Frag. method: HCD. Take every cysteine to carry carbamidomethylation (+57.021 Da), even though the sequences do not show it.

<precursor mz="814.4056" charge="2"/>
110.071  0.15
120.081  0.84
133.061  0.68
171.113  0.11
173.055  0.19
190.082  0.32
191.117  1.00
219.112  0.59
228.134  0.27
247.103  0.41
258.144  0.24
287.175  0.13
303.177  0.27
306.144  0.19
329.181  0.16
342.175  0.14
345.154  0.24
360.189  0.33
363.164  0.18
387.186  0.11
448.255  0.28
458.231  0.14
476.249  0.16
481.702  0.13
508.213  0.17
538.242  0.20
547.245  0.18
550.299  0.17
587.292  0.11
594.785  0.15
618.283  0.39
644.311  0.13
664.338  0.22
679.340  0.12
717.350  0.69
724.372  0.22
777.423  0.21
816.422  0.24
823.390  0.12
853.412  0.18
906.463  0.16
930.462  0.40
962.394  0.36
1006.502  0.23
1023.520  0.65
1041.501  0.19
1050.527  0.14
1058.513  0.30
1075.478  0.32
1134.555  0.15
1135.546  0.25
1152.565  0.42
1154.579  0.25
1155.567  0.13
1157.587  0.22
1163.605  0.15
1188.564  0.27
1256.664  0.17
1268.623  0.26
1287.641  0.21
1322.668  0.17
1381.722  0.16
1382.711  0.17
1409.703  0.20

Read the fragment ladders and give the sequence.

Neutral precursor mass: 1626.797 Da, from m/z 814.4056 at charge 2+.

y ions in order from the C-terminus, measured from water plus a proton (19.018):
y1 133.061: +114.043 = N
y2 190.082: +57.021 = G
y3 247.103: +57.021 = G
y4 360.189: +113.086 = L/I
y ion 724.372: +364.183 = residues not identified by this step
y ion 853.412: +129.040 = E
y ion 1023.520: +170.108 = a mass that would fit A + V, or G + L/I
y ion 1152.565: +129.045 = E
y ion 1322.668: +170.103 = a mass that would fit A + V, or G + L/I
y ion 1409.703: +87.035 = S
Delta (MH+ - last y): 218.10 = a mass that would fit A + F

The b ladder begins at 1.007 (a proton) and is read from the N-terminus:
b2 219.112: +218.105 = a mass that would fit A + F
b3 306.144: +87.032 = S
b4 363.164: +57.020 = G
b5 476.249: +113.085 = L/I
b ion 1041.501: +565.252 = residues not identified by this step
b ion 1154.579: +113.078 = L/I
b ion 1268.623: +114.044 = N
b ion 1381.722: +113.099 = L/I
How far from the last b ion to MH+ minus water? 228.07 = perhaps N + N

Between the cleavages of b 1041.501 and y 724.372, by the precursor mass: 137.06 = H

These steps get as far as <218.105>SGLE<170.108>EHLNLGGN, leaving the gaps open. Leu and Ile weigh the same, so both are written L.

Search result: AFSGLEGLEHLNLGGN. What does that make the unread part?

218.105 Da is AF, whose residues add up to 218.106.
170.108 Da is GL, whose residues add up to 170.106.
The whole peptide comes to 1626.800 Da, against 1626.797 measured.

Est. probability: 99%
Peaks accounted for:
y1: 133.061
y2: 190.082
y3: 247.103
y4: 360.189
y7: 724.372
y8: 853.412
y10: 1023.520
y11: 1152.565
y13: 1322.668
y14: 1409.703
b2: 219.112
b3: 306.144
b4: 363.164
b5: 476.249
b10: 1041.501
b11: 1154.579
b12: 1268.623
b13: 1381.722
y2-NH3: 173.055
y4-H2O: 342.175
y10-NH3: 1006.502
y11-H2O: 1134.555
y11-NH3: 1135.546
b4-H2O: 345.154
a2: 191.117
a5: 448.255
internal GL: 171.113
internal LN: 228.134
internal SGL: 258.144
internal SGLE: 387.186
imm. H: 110.071
imm. F: 120.081